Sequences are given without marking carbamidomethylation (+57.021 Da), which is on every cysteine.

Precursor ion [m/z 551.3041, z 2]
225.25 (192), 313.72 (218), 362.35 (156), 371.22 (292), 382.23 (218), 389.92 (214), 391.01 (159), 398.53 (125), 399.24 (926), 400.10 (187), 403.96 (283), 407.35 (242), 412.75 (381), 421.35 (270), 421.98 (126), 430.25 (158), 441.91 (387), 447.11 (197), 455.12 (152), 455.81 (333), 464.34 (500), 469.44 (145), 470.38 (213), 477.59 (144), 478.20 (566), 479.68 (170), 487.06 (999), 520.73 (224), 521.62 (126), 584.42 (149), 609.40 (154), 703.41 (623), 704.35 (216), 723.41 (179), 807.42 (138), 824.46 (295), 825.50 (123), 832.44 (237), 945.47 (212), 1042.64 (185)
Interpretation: RIEARNTLE (99%)
Modifications: none
Mass error: -0.2 ppm
Bonds covered: 7 of 8
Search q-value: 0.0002
Protein match: Endoplasmic reticulum chaperone BiP (bip1, P36604)
Organism: Schizosaccharomyces pombe
Neutral mass: 1100.594 Da
Order taken from the database: L8-E9
Fragment matches:
  313.72 b(5)(2+)
  362.35 y(3)
  371.22 a(3)
  382.23 b(3)-NH3
  399.24 b(3)
  400.10 b(3) iso1
  421.35 b(7)(2+)
  464.34 y(8)-H2O(2+)
  470.38 b(4)
  609.40 b(5)-NH3
  703.41 y(6)
  704.35 y(6) iso1
  723.41 b(6)-NH3
  824.46 b(7)-NH3
  825.50 b(7)-NH3 iso1
  832.44 y(7)
  945.47 y(8)

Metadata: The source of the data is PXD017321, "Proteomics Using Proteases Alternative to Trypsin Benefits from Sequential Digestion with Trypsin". Origin (species): Schizosaccharomyces pombe OY26. Experimental condition: strain: oy26; material: whole cell lysate; extract: in-gel digest with GluC. The proteins were cleaved with Glu-C. Instrument = LTQ Orbitrap Elite; fragmentation = CID. Fragment m/z values are accurate only to about 0.5.